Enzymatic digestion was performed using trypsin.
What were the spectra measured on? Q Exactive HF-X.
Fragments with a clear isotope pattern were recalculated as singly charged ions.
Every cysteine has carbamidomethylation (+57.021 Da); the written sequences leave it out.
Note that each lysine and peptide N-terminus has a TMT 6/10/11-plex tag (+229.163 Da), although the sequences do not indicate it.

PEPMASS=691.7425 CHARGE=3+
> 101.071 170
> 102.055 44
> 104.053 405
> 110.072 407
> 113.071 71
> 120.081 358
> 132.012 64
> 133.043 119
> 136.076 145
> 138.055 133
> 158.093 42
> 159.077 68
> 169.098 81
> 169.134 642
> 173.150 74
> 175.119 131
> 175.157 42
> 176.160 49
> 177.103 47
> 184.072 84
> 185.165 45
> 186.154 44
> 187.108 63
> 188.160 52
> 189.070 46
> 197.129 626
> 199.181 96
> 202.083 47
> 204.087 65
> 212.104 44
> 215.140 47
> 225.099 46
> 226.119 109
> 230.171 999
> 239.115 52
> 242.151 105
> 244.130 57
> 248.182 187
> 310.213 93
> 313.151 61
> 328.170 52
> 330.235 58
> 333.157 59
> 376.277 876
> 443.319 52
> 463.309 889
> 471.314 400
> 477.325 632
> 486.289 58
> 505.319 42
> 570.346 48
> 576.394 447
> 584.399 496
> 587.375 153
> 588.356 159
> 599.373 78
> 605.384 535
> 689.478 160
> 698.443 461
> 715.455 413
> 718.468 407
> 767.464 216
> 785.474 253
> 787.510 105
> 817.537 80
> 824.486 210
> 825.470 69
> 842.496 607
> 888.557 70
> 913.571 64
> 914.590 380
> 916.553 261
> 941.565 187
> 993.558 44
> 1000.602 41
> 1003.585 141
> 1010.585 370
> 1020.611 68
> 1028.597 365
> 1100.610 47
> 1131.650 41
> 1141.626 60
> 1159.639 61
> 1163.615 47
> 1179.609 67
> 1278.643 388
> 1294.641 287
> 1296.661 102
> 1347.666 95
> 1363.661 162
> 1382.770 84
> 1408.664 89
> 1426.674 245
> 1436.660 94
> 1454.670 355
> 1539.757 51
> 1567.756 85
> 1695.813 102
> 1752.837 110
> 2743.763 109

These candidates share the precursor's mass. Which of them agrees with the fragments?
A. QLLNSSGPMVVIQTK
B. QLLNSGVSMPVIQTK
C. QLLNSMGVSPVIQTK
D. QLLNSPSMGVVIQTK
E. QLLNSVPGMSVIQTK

Best fit: B

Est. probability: 99%
Annotated peaks: cleaved tag (230.171), y1 (376.277), y2 (477.325), b6 (842.496), y3 (605.384), b3 (584.399), b4 (698.443), y4 (718.468), imm M (104.053), b2 (471.314), y6 (914.590), b8-H2O (1010.585), b8 (1028.597), b5 (785.474), b5-H2O (767.464), b6-H2O (824.486), b7 (941.565), imm Q (101.071), y3-NH3 (588.356), y3-H2O (587.375), int(SGV-H2O) (226.119), int(PVI) (310.213), y5 (817.537), b6-NH3 (825.470), a7 (913.571), b9 (1159.639), b9-H2O (1141.626), a1 (330.235), int(SGV) (244.130), int(MPV) (328.170), a2 (443.319), a8 (1000.602), a9 (1131.650)